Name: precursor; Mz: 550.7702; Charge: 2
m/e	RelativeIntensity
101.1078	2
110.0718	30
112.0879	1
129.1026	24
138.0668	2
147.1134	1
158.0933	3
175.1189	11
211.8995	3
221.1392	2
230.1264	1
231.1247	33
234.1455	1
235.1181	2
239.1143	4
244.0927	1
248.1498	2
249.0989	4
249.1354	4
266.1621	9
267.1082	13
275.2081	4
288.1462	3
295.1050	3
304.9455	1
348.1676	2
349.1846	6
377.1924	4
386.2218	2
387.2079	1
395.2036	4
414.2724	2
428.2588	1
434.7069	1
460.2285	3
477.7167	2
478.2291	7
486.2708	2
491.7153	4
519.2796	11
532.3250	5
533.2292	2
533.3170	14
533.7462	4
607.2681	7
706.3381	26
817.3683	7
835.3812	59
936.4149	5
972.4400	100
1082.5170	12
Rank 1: KHEVEESSR
Confidence in the match: high
Modifications: none | Elemental formula: C44H73N15O18 | Explained intensity: 67% | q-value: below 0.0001 | Protein: Regulatory protein RapG (rapG, O32294) | Observed mass: 1099.526 Da | Order not shown by the fragments: none
Matched peaks:
a1	101.1078
imm. H	110.0718
imm. R-NH3	112.0879
y1-NH3	158.0933
y1	175.1189
int HE-CO	239.1143
b2-H2O	248.1498
int HE-H2O	249.0989
b2-NH3	249.1354
b2	266.1621
int HE	267.1082
y3	349.1846
b3-H2O	377.1924
b3	395.2036
y8-H2O++	477.7167
y4	478.2291
y5	607.2681
y6	706.3381
y7-H2O	817.3683
y7	835.3812
y8	972.4400

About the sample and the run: Sample from Bacillus subtilis subsp. subtilis str. 168. Conditions of this sample: strain: 168. Digested with trypsin. The instrument used was Q Exactive.